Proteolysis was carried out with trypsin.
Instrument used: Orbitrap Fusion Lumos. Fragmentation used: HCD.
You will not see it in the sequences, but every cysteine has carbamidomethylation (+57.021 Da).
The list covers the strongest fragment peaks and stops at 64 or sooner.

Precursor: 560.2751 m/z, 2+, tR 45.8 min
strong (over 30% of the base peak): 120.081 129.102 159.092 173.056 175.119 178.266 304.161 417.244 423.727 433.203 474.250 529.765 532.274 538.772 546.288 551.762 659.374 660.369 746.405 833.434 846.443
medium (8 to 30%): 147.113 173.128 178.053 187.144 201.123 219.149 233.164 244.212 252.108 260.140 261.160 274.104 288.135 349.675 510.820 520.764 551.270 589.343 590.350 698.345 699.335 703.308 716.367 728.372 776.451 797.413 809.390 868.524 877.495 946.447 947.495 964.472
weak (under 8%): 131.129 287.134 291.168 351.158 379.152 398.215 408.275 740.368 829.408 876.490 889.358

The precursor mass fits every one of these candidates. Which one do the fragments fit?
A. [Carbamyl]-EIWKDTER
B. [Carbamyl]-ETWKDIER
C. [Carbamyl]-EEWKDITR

Candidate B. Ion matches (b and y): 5 for A, 12 for B and 4 for C.

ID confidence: highly likely
Peak assignments:
175.119: y1
304.161: y2
417.244: y3
532.274: y4
660.369: y5
846.443: y6
423.727: y6++
947.495: y7
474.250: y7++
173.056: b1
274.104: b2
703.308: b5
287.134: y2-NH3
829.408: y6-NH3
551.270: precursor-H2O++
551.762: precursor-NH3++
260.140: internal TW-CO
288.135: internal TW
159.092: imm W